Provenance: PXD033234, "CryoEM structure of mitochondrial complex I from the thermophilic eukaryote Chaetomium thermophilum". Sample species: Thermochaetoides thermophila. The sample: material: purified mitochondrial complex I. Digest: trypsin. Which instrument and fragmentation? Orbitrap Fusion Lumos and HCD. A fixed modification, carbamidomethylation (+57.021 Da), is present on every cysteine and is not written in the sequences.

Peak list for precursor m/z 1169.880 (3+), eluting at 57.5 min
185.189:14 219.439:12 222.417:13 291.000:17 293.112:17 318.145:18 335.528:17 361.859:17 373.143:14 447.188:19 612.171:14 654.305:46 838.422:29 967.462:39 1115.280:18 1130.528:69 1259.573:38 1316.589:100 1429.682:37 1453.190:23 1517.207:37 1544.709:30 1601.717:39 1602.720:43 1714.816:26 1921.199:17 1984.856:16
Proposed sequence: TGPGYEEAAEAFEKALELGDLGEYEALAYNMR - very likely
PTMs: none | Calculated monoisotopic mass: 3506.6188 Da | Explained intensity: 70% | Backbone bonds with an ion: 10 of 31 | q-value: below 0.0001
Peak identities: 293.112 (int(YE)) | 318.145 (int(PGY)) | 447.188 (int(PGYE)) | 654.305 (y5+) | 838.422 (y7+) | 967.462 (y8+) | 1130.528 (y9+) | 1259.573 (y10+) | 1316.589 (y11+) | 1429.682 (y12+) | 1544.709 (y13+) | 1601.717 (y14+) | 1602.720 (y14+ isotope) | 1714.816 (y15+)